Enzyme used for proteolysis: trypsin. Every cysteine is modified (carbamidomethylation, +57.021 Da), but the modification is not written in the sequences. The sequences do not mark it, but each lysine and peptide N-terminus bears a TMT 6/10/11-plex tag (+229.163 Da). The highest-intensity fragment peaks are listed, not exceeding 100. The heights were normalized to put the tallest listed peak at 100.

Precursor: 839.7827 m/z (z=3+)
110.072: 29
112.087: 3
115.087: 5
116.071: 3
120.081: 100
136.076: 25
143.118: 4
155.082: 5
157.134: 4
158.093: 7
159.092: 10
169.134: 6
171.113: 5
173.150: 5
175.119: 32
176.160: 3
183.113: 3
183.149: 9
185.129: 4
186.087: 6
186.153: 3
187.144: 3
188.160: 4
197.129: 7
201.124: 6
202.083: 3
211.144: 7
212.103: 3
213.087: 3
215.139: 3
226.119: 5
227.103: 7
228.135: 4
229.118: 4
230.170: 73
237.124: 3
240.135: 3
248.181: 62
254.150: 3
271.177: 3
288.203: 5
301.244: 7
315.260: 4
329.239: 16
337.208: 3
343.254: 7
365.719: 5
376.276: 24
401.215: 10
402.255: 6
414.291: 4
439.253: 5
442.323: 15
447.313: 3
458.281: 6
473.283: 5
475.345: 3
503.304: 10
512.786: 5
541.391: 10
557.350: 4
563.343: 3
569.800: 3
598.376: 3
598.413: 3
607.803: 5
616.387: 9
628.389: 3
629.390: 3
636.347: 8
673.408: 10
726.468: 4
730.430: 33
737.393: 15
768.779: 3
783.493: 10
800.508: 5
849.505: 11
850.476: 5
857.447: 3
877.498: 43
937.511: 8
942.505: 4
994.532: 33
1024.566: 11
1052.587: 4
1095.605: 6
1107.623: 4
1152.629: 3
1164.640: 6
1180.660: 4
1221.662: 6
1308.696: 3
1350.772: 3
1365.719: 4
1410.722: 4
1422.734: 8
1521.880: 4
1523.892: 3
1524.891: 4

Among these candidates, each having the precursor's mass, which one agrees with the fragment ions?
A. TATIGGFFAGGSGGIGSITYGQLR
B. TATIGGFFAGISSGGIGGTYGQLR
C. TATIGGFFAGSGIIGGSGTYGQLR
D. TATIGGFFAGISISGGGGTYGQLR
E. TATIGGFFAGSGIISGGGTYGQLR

Chosen: A (TATIGGFFAGGSGGIGSITYGQLR).

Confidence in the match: 99%
Peak identities: immonium R-NH3 at 112.087 | immonium F at 120.081 | immonium Y at 136.076 | int(IG-CO) at 143.118 | y1-NH3+ at 158.093 | int(IG) at 171.113 | y1+ at 175.119 | int(SI-H2O) at 183.113 | int(GQ) at 186.087 | int(TI-CO) at 187.144 | int(TI-H2O) at 197.129 | int(SI) at 201.124 | int(GGS) at 202.083 | int(TI) at 215.139 | int(IGG) at 228.135 | intact tag at 230.170 | y2-NH3+ at 271.177 | y2+ at 288.203 | b2+ at 402.255 | y4+ at 473.283 | b3+ at 503.304 | b4-H2O+ at 598.376 | b4+ at 616.387 | y5+ at 636.347 | b5+ at 673.408 | b6+ at 730.430 | y6+ at 737.393 | a7+ at 849.505 | y7+ at 850.476 | b7+ at 877.498 | y8+ at 937.511 | y9+ at 994.532 | b8+ at 1024.566 | b9+ at 1095.605 | y10+ at 1107.623 | b10+ at 1152.629 | y11+ at 1164.640 | y12+ at 1221.662 | y13+ at 1308.696 | y14+ at 1365.719 | b14+ at 1410.722 | y15+ at 1422.734